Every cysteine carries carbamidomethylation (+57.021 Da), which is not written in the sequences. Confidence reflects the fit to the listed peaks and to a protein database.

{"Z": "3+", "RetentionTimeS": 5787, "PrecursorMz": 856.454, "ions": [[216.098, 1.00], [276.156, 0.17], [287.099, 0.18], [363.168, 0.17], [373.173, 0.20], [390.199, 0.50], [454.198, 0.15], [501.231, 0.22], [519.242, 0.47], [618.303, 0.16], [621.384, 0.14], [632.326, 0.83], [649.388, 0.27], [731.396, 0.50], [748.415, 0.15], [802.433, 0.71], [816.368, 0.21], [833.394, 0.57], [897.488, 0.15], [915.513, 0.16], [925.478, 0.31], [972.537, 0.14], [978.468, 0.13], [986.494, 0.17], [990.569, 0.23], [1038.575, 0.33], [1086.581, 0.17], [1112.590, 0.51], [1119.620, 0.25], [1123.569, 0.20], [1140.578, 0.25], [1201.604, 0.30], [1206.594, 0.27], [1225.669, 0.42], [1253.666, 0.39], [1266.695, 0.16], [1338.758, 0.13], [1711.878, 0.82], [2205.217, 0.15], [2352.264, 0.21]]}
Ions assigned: 276.156 (y2 +EK); 390.199 (y3 +N); 519.242 (y4 +E); 632.326 (y5 +L); 731.396 (y6 +V); 802.433 (y7 +A); 915.513 (y8 +L); 972.537 (y9 +G); 1086.581 (y10 +N); 1201.604 (y11 +D); 1038.575 (y19^2); 2352.264 (y21 +FE); 216.098 (b2 +TN); 363.168 (b3 +F); 833.394 (b7); 1140.578 (b10 +PPI); 1253.666 (b11 +L); 373.173 (y3-17); 501.231 (y4-18); 816.368 (b7-17); 1112.590 (a10); 1225.669 (a11); 287.099 (internal DNG)
Leading candidate: TNFEANRPPILIDNGLAVLENEK
Probability: 0.99
Modifications: none; Explained intensity: 69%; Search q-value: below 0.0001; Measured neutral mass: 2566.340 Da

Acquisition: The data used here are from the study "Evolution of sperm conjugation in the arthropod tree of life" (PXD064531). Sample details: organism: Cuerna striata; material: spermatostyles (pooled from several males); extract: SDS-PAGE gel slice, in-gel tryptic digest; fraction: gel slice 4. The proteins were cleaved with trypsin. Tandem mass spectra were obtained on Orbitrap Fusion Lumos.